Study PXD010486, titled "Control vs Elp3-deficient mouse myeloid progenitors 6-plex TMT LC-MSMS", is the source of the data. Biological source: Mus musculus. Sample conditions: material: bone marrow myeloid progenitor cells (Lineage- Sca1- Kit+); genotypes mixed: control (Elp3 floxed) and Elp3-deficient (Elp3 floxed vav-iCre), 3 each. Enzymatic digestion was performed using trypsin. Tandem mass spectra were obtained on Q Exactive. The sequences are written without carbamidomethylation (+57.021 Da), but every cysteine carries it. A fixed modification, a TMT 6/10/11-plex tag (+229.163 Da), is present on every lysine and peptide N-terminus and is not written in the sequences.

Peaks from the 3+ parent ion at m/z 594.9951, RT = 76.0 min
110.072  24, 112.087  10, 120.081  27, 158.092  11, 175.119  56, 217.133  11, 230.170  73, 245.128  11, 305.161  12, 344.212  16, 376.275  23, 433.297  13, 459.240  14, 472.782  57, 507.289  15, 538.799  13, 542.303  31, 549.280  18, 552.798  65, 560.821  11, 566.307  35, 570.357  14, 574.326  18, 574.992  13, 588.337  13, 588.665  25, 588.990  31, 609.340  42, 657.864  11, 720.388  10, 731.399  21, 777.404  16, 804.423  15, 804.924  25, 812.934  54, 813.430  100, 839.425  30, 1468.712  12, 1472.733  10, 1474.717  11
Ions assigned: y1 +R at 175.119, y4 +PFF at 566.307, y6 +CI at 839.425, y9(2+) +QKD at 720.388, b1 +N at 344.212, b4(2+) +QKD at 472.782, b5(2+) +C at 552.798, b6(2+) +I at 609.340, b7(2+) +P at 657.864, b8(2+) +F at 731.399, y1-NH3 at 158.092, y2-NH3 at 305.161, y4-NH3 at 549.280, precursor-H2O(3+) at 588.990, int(PF-CO) at 217.133, int(PF) at 245.128, R-NH3 immonium at 112.087, F immonium at 120.081, whole tag at 230.170
Putative peptide: NQKDCIPFFR
Assignment confidence: very strong
Alternatives: n/a
Calculated monoisotopic mass: 1781.9653 Da; Error: -1.0 ppm; Cleavages seen: 7 of 9; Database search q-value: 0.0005; Protein: Myeloperoxidase (Mpo, P11247); Position in protein: 279-288; Neutral mass: 1781.963 Da; Residues whose order the peaks leave open: Q2-D4